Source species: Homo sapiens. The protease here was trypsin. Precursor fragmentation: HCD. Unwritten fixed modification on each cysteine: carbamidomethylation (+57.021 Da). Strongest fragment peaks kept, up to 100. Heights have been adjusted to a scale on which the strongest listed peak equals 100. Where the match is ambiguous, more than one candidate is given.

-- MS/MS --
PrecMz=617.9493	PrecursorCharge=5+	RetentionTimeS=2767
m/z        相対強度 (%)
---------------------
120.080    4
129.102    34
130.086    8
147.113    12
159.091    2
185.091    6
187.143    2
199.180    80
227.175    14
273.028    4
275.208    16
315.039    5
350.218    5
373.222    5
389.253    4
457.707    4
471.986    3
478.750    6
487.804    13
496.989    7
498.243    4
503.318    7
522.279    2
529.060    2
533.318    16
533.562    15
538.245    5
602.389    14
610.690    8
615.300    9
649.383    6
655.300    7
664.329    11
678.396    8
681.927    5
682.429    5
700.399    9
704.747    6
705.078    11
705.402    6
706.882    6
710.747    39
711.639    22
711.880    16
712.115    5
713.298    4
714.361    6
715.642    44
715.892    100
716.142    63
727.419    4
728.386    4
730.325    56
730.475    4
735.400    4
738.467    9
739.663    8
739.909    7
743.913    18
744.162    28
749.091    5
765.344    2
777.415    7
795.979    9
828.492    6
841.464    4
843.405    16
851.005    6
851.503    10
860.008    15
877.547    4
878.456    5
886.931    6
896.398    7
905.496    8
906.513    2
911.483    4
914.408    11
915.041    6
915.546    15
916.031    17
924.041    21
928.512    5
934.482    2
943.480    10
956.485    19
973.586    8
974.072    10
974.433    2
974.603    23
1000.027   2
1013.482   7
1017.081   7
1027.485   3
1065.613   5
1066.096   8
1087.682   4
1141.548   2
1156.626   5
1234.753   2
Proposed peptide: LIGRTWNDPSVQQDIKFLPFKVVEKK
Chance of being right: 0.99
Modifications: none
Calculated monoisotopic mass: 3084.7124 Da
Precursor mass error: -0.7 ppm
Explained intensity: 41%
Bond coverage: 20 of 25
Source protein: Endoplasmic reticulum chaperone BiP (HSPA5, P11021)
Protein's organism: Homo sapiens
Observed mass: 3084.710 Da
Fragment assignments: imm F 120.080 | y_1-H2O 129.102 | y_1-NH3 130.086 | y_1 147.113 | imm W 159.091 | a_2 199.180 | b_2 227.175 | y_2 275.208 | int. PFK 373.222 | int. IKF 389.253 | b_8++ 478.750 | y_8++ 487.804 | y_4 503.318 | y_5 602.389 | y_16+++ 649.383 | int. PSVQQD 655.300 | y_17+++ 678.396 | y_11++ 681.927 | y_11++ isotope 682.429 | int. PFKVVE 700.399 | y_18+++ 710.747 | b_6 727.419 | y_6 730.475 | y_12++ 738.467 | y_19+++ 749.091 | y_13++ 795.979 | b_7 841.464 | y_14-H2O++ 851.005 | y_14-NH3++ 851.503 | y_14++ 860.008 | y_7 877.547 | y_15-H2O++ 915.041 | y_15++ 924.041 | b_8 956.485 | y_16++ 973.586 | y_8 974.603 | b_17++ 1000.027 | y_17++ 1017.081 | y_18++ 1065.613 | y_9 1087.682 | y_10 1234.753